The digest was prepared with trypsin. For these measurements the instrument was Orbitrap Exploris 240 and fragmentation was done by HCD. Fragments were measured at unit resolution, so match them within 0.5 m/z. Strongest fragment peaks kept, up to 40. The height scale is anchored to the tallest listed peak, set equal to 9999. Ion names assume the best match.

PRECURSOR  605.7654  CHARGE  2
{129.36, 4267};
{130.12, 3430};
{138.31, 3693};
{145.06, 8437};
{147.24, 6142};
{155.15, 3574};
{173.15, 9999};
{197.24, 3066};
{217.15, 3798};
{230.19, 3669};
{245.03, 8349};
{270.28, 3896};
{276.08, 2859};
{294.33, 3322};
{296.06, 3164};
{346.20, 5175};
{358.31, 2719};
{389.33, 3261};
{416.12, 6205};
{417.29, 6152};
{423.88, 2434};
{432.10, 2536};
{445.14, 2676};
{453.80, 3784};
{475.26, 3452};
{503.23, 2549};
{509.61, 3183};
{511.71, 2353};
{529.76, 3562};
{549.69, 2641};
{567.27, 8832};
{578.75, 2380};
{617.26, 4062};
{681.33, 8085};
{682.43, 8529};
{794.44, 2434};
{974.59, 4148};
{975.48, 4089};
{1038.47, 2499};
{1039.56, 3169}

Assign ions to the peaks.
147.24 → y1
294.33 → y2
567.27 → y5
681.33 → y6
794.44 → y7
1038.47 → y9
173.15 → b2
276.08 → y2-H2O
155.15 → b2-H2O
145.06 → a2

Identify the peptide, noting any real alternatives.
ATDEINSGEM(ox)K, 99%

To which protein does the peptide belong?
Nucleoprotein TPR (LOC412508, A0A7M7GU02), residues 577 to 587.

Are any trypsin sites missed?
Zero missed sites.